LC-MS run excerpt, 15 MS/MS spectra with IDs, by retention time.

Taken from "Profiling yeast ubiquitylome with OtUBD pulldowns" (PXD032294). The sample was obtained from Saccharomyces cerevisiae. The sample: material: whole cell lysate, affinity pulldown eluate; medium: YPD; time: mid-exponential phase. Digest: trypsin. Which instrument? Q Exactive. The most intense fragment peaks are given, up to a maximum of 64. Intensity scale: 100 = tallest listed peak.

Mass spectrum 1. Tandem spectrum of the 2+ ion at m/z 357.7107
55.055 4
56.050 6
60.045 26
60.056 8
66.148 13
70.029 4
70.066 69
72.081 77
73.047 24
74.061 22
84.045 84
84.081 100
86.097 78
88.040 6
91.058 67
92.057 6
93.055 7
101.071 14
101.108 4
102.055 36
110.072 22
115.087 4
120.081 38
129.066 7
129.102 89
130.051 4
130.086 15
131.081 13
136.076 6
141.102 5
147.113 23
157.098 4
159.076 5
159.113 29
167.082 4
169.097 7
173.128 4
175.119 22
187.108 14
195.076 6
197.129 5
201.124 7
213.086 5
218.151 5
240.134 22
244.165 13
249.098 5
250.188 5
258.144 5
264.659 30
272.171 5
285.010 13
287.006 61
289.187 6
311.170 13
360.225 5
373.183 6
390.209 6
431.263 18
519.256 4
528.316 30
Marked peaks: 147.11 -> y1, 218.15 -> y2, 289.19 -> y3, 360.23 -> y4, 431.26 -> y5, 528.32 -> y6, 264.66 -> y6²⁺, 187.11 -> b2, 129.10 -> y1-H2O, 130.09 -> y1-NH3, 201.12 -> y2-NH3, 169.10 -> b2-H2O, 159.11 -> a2, 240.13 -> int. PAA, 311.17 -> int. PAAA, 60.05 -> imm. S, 70.07 -> imm. P, 72.08 -> imm. V, 84.08 -> imm. K-NH3, 101.11 -> imm. K
Call: VSPAAAAK
Chance of being right: 0.99
Calculated monoisotopic mass: 713.4072 Da; Mass error: -0.5 ppm; Species: Saccharomyces cerevisiae; Residues the ladder does not order: V1-S2

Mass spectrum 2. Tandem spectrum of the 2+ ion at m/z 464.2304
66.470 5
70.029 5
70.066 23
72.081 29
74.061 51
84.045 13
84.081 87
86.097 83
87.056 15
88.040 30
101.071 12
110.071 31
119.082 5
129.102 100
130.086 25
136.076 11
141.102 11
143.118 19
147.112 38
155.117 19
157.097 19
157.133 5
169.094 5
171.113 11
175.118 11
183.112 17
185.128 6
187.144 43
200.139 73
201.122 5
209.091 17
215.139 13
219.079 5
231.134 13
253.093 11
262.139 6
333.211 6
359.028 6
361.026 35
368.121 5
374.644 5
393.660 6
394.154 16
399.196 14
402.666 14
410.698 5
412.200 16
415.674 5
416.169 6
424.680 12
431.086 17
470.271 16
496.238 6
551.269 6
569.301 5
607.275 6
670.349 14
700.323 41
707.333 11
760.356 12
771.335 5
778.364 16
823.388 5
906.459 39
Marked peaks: 147.11 -> y1, 333.21 -> y3, 470.27 -> y4, 700.32 -> y6, 129.10 -> y1-H2O, 130.09 -> y1-NH3, 87.06 -> a1, 200.14 -> a2, 368.12 -> int. DDH, 72.08 -> imm. V, 84.08 -> imm. K-NH3, 86.10 -> imm. L/I, 88.04 -> imm. D, 110.07 -> imm. H
Call: NIDDHSVK
Chance of being right: 0.95
Calculated monoisotopic mass: 926.4458 Da; Mass error: +0.5 ppm; Species: Saccharomyces cerevisiae; Residues the ladder does not order: N1-I2, S6-V7

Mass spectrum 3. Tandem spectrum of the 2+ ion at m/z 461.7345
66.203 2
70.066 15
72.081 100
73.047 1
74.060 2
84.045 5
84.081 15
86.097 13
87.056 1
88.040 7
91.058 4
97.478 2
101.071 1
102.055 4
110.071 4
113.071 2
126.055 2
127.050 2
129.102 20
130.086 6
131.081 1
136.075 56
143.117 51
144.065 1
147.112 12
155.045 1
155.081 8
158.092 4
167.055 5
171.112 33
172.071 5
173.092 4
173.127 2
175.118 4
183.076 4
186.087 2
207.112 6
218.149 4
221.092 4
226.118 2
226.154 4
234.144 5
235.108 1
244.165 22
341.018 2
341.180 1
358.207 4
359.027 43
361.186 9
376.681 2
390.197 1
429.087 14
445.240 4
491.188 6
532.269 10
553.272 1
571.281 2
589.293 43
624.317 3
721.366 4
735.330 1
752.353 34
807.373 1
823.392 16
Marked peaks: 147.11 -> y1, 244.17 -> y2, 358.21 -> y3, 445.24 -> y4, 532.27 -> y5, 589.29 -> y6, 752.35 -> y7, 376.68 -> y7²⁺, 823.39 -> y8, 171.11 -> b2, 129.10 -> y1-H2O, 130.09 -> y1-NH3, 226.15 -> y2-H2O, 341.18 -> y3-NH3, 571.28 -> y6-H2O, 735.33 -> y7-NH3, 143.12 -> a2, 207.11 -> int. AY-CO, 221.09 -> int. YG, 235.11 -> int. AY, 70.07 -> imm. P, 72.08 -> imm. V, 84.08 -> imm. K-NH3, 87.06 -> imm. N, 136.08 -> imm. Y
Call: VAYGSSNPK
Chance of being right: 0.99
Calculated monoisotopic mass: 921.4556 Da; Mass error: -1.2 ppm; Species: Saccharomyces cerevisiae; Residues the ladder does not order: none

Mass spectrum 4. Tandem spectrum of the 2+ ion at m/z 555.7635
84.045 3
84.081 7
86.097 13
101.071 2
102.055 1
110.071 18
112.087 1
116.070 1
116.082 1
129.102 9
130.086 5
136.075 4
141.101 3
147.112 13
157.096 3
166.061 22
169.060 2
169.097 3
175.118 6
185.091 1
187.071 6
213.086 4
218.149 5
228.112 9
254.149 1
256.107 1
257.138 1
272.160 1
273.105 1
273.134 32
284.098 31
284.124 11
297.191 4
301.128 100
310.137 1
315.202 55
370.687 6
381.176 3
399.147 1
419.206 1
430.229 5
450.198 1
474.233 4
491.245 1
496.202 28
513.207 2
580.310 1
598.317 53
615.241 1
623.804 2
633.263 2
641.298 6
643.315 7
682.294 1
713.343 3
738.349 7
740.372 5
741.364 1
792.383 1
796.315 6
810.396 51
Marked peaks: 147.11 -> y1, 218.15 -> y2, 315.20 -> y3, 430.23 -> y4, 598.32 -> y6, 713.34 -> y7, 810.40 -> y8, 474.23 -> y9²⁺, 301.13 -> b2, 513.21 -> b4, 129.10 -> y1-H2O, 130.09 -> y1-NH3, 297.19 -> y3-H2O, 580.31 -> y6-H2O, 792.38 -> y8-H2O, 273.13 -> a2, 141.10 -> int. PA-CO, 169.10 -> int. PA, 185.09 -> int. PD-CO, 187.07 -> int. AD, 213.09 -> int. PD, 284.12 -> int. DPA, 310.14 -> int. PDP, 381.18 -> int. PDPA, 399.15 -> int. DPAD, 496.20 -> int. PDPAD, 84.08 -> imm. K-NH3, 110.07 -> imm. H, 136.08 -> imm. Y
Call: YHPDPADPAK
Chance of being right: 0.99
Calculated monoisotopic mass: 1109.5142 Da; Mass error: -1.6 ppm; Species: Saccharomyces cerevisiae; Residues the ladder does not order: P5-A6

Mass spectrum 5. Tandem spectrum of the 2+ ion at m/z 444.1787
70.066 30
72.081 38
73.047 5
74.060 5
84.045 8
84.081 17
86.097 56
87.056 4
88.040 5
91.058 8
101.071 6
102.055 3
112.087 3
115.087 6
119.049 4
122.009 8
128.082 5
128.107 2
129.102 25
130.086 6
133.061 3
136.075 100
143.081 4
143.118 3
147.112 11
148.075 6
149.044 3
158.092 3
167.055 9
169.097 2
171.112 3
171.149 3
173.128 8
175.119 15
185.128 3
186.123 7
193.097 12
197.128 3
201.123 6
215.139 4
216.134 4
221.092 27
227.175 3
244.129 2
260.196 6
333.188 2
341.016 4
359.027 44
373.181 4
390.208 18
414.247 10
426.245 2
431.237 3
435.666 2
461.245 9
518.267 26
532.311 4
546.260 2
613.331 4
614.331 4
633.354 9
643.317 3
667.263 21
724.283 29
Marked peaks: 175.12 -> y1, 333.19 -> y3, 390.21 -> y4, 461.25 -> y5, 518.27 -> y6, 667.26 -> y7, 724.28 -> y8, 221.09 -> b2, 158.09 -> y1-NH3, 373.18 -> y4-NH3, 193.10 -> a2, 435.67 -> precursor-NH3²⁺, 74.06 -> imm. T, 112.09 -> imm. R-NH3, 136.08 -> imm. Y
Call: YGC(mmts)GAGGTR
Chance of being right: 0.99
Calculated monoisotopic mass: 886.3426 Da; Mass error: +0.3 ppm; Species: Saccharomyces cerevisiae; Residues the ladder does not order: G7-T8

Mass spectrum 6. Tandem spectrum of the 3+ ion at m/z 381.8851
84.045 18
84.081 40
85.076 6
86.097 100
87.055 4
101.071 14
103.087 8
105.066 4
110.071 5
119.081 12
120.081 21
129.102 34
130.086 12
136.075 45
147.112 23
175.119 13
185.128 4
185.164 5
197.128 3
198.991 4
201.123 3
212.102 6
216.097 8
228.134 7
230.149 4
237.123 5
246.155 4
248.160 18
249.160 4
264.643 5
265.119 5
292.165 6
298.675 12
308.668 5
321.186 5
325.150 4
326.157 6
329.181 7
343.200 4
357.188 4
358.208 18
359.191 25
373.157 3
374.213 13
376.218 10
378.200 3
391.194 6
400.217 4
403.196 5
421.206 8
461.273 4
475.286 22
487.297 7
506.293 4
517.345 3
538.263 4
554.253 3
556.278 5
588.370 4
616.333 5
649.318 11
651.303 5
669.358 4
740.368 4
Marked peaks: 147.11 -> y1, 248.16 -> y2, 376.22 -> y3, 475.29 -> y4, 588.37 -> y5, 292.17 -> b2, 556.28 -> b4, 669.36 -> b5, 129.10 -> y1-H2O, 130.09 -> y1-NH3, 230.15 -> y2-H2O, 358.21 -> y3-H2O, 359.19 -> y3-NH3, 538.26 -> b4-H2O, 228.13 -> int. VQ, 237.12 -> int. TY-CO, 265.12 -> int. TY, 329.18 -> int. VQT, 378.20 -> int. TYL, 506.29 -> int. KTYL, 84.05 -> imm. Q-NH3, 84.08 -> imm. K-NH3, 86.10 -> imm. L/I, 101.07 -> imm. Q, 136.08 -> imm. Y
Call: YKTYLVQTK
Chance of being right: 0.99
Calculated monoisotopic mass: 1142.6336 Da; Mass error: -0.1 ppm; Species: Saccharomyces cerevisiae; Residues the ladder does not order: Y1-K2, T3-Y4

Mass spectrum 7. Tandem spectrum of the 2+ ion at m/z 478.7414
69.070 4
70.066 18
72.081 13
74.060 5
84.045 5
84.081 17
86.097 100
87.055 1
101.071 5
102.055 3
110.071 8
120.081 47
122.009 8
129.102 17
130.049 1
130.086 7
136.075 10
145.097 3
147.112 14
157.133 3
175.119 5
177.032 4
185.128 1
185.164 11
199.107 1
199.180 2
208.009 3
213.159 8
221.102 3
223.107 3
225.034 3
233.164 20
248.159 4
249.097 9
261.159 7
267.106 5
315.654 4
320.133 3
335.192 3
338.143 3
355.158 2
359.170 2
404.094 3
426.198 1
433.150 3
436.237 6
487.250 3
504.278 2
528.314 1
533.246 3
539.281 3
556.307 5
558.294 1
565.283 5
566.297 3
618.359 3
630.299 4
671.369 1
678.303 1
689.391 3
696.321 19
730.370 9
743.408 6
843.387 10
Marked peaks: 147.11 -> y1, 248.16 -> y2, 335.19 -> y3, 436.24 -> y4, 565.28 -> y5, 696.32 -> y6, 843.39 -> y7, 261.16 -> b2, 129.10 -> y1-H2O, 130.09 -> y1-NH3, 678.30 -> y6-H2O, 233.16 -> a2, 74.06 -> imm. T, 84.05 -> imm. E-H2O, 84.08 -> imm. K-NH3, 86.10 -> imm. L/I, 102.06 -> imm. E, 120.08 -> imm. F
Call: IFMETSTK
Chance of being right: 0.99
Calculated monoisotopic mass: 955.4685 Da; Mass error: -0.2 ppm; Species: Saccharomyces cerevisiae; Residues the ladder does not order: none

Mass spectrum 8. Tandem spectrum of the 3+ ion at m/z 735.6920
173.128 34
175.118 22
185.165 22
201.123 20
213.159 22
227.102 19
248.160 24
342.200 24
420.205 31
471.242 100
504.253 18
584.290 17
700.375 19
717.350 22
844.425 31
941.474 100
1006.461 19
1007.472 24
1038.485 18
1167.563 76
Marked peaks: 175.12 -> y1, 504.25 -> y4, 844.43 -> y7, 941.47 -> y8, 471.24 -> y8²⁺, 1167.56 -> y10, 584.29 -> y10²⁺, 1038.49 -> b9, 227.10 -> int. PE
Call: TTHTASYIYPEPPKDNNTR
Chance of being right: 0.90
Calculated monoisotopic mass: 2204.0498 Da; Mass error: +2.0 ppm; Species: Saccharomyces cerevisiae; Residues the ladder does not order: T1-Y9, P10-E11, P13-D15, N16-T18

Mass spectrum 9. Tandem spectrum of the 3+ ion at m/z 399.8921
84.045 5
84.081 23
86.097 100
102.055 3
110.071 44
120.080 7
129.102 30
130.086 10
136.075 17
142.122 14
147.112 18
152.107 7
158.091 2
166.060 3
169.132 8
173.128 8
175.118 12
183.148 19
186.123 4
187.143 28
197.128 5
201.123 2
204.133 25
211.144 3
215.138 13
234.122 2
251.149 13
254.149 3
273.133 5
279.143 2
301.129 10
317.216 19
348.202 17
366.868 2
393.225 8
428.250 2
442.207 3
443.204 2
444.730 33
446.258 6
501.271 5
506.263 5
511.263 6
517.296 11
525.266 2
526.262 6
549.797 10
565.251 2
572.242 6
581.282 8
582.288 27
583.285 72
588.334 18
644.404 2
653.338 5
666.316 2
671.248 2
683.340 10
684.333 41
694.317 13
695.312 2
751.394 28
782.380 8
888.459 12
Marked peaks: 147.11 -> y1, 204.13 -> y2, 317.22 -> y3, 446.26 -> y4, 517.30 -> y5, 588.33 -> y6, 751.39 -> y7, 888.46 -> y8, 444.73 -> y8²⁺, 501.27 -> y9²⁺, 549.80 -> y10²⁺, 366.87 -> y10³⁺, 197.13 -> b2, 129.10 -> y1-H2O, 130.09 -> y1-NH3, 186.12 -> y2-H2O, 428.25 -> y4-H2O, 169.13 -> a2, 183.15 -> int. PL-CO, 211.14 -> int. PL, 251.15 -> int. LH, 273.13 -> int. HY-CO, 301.13 -> int. HY, 348.20 -> int. PLH, 443.20 -> int. HYAA, 511.26 -> int. PLHY, 653.34 -> int. PLHYAA, 84.05 -> imm. E-H2O, 84.08 -> imm. K-NH3, 86.10 -> imm. L/I, 102.06 -> imm. E, 110.07 -> imm. H, 136.08 -> imm. Y
Call: VPLHYAAELGK
Chance of being right: 0.99
Calculated monoisotopic mass: 1196.6554 Da; Mass error: -0.7 ppm; Species: Saccharomyces cerevisiae; Residues the ladder does not order: none

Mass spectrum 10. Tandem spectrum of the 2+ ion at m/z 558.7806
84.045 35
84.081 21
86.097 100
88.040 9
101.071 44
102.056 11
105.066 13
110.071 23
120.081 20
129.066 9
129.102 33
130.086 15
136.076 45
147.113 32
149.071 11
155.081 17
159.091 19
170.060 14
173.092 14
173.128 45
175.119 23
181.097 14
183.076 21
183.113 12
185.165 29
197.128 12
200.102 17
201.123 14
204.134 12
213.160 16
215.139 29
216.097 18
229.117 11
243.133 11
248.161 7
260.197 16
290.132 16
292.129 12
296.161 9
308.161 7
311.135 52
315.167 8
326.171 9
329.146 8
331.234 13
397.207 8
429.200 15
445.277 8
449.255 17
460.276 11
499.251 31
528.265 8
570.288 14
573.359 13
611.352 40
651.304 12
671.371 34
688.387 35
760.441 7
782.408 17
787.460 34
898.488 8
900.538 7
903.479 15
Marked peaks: 147.11 -> y1, 204.13 -> y2, 445.28 -> y4, 671.37 -> y6, 129.10 -> y1-H2O, 130.09 -> y1-NH3, 315.17 -> y3-NH3, 782.41 -> y7-NH3, 290.13 -> a2, 84.05 -> imm. E-H2O, 84.08 -> imm. K-NH3, 86.10 -> imm. L/I, 101.07 -> imm. Q, 102.06 -> imm. E, 159.09 -> imm. W
Call: WMQPELQGK
Chance of being right: 0.98
Calculated monoisotopic mass: 1115.5434 Da; Mass error: +2.9 ppm; Species: Saccharomyces cerevisiae; Residues the ladder does not order: W1-Q3, P4-E5, L6-Q7

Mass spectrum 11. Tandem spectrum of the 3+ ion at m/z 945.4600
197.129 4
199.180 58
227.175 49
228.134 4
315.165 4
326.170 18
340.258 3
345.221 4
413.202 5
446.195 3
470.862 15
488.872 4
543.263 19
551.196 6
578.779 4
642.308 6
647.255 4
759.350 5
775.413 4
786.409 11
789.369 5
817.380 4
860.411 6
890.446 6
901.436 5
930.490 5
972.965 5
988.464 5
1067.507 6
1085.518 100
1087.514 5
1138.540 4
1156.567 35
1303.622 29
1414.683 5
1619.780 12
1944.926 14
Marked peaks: 786.41 -> y7, 901.44 -> y8, 988.46 -> y9, 1085.52 -> y10, 543.26 -> y10²⁺, 578.78 -> y11²⁺, 1303.62 -> y12, 1944.93 -> y18, 972.97 -> y18²⁺, 227.18 -> b2, 340.26 -> b3, 890.45 -> b8, 1067.51 -> y10-H2O, 1138.54 -> y11-H2O, 759.35 -> b7-H2O, 199.18 -> a2, 197.13 -> int. PV, 228.13 -> int. LN, 315.17 -> int. LNS, 326.17 -> int. PVE, 413.20 -> int. PVES, 642.31 -> int. PVESTQ
Call: IILNSSC(mmts)LPVESTQFAPSDSNSHTLK
Chance of being right: 0.90
Calculated monoisotopic mass: 2833.3626 Da; Mass error: -1.6 ppm; Species: Saccharomyces cerevisiae; Residues the ladder does not order: N4-L8, P9-Q14, S20-K26

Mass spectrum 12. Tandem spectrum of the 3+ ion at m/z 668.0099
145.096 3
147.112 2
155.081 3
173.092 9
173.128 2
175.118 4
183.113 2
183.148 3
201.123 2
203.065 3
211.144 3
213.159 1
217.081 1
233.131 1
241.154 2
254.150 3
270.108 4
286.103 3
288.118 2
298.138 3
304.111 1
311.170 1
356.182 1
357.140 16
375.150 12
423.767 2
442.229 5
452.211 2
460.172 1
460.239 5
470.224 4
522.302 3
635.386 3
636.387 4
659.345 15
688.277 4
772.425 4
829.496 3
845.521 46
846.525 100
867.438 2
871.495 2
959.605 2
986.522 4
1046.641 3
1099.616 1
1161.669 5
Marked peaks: 175.12 -> y1, 659.35 -> y6, 772.43 -> y7, 871.50 -> y8, 986.52 -> y9, 1099.62 -> y10, 201.12 -> b2, 183.11 -> b2-H2O, 254.15 -> b3-H2O, 173.13 -> a2
Call: VTATAPGC(mmts)GVIDVLPNSVSR
Chance of being right: 0.90
Calculated monoisotopic mass: 2001.0023 Da; Mass error: +2.8 ppm; Species: Saccharomyces cerevisiae; Residues the ladder does not order: V1-T2, A3-V10, P15-S19
Probably co-isolated: ATDSIPIIFTVR (2+, m/z 666.88): 173.09 -> b2, 288.12 -> b3, 375.15 -> b4, 522.30 -> y4, 635.39 -> y5, 845.52 -> y7

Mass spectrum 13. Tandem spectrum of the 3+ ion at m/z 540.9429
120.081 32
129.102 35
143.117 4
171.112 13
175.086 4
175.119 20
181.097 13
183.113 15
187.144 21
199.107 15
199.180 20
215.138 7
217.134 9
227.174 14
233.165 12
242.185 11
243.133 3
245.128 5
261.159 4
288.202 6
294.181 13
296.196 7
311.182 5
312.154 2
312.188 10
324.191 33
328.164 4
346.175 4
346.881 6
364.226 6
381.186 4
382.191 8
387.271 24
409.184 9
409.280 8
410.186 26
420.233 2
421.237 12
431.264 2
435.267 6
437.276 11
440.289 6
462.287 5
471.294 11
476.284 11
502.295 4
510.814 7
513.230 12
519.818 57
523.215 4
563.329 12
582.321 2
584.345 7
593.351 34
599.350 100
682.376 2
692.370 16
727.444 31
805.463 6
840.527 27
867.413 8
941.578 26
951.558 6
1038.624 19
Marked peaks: 175.12 -> y1, 288.20 -> y2, 435.27 -> y3, 563.33 -> y4, 692.37 -> y5, 227.17 -> b2, 199.18 -> a2, 120.08 -> imm. F
Call: LLEDDETLEQFLR
Chance of being right: 0.90
Calculated monoisotopic mass: 1619.8043 Da; Mass error: +1.6 ppm; Species: Saccharomyces cerevisiae; Residues the ladder does not order: E3-L8

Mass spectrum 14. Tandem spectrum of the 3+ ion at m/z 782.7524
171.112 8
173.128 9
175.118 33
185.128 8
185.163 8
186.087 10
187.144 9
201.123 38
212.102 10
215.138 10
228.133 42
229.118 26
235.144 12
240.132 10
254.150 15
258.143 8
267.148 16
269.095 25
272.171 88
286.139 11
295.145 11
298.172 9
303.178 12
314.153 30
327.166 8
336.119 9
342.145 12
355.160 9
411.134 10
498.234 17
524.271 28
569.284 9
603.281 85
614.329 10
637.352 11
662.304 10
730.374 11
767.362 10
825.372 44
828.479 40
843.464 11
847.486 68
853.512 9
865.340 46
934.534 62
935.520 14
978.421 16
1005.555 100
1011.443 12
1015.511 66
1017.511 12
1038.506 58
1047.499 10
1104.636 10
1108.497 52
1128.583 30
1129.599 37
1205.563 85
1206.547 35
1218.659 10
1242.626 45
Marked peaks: 524.27 -> y4, 637.35 -> y5, 847.49 -> y7, 934.53 -> y8, 1005.56 -> y9, 1104.64 -> y10, 1218.66 -> y11, 730.37 -> b7, 843.46 -> b8, 1015.51 -> b10, 1128.58 -> b11, 1242.63 -> b12, 258.14 -> y2-H2O, 286.14 -> int. LGD
Call: KLSDQASLGDLNVASPLLTFEK
Chance of being right: 0.90
Calculated monoisotopic mass: 2345.2478 Da; Mass error: -5.3 ppm; Species: Saccharomyces cerevisiae; Residues the ladder does not order: K1-S7, G9-D10, P16-L17, T19-K22

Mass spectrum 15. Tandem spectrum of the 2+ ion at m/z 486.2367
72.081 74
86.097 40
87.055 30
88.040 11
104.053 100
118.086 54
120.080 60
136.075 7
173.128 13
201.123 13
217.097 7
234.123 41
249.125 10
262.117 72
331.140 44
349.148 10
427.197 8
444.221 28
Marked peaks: 118.09 -> y1, 249.13 -> y2, 262.12 -> b2, 349.15 -> b3, 331.14 -> b3-H2O, 444.22 -> b4-H2O, 87.06 -> a1, 234.12 -> a2, 173.13 -> int. SL-CO, 201.12 -> int. SL, 72.08 -> imm. V, 86.10 -> imm. L/I, 104.05 -> imm. M, 120.08 -> imm. F
Call: NFSLFNMV
Chance of being right: 0.98
Calculated monoisotopic mass: 970.4582 Da; Mass error: +0.6 ppm; Species: Saccharomyces cerevisiae; Residues the ladder does not order: N1-F2, L4-N6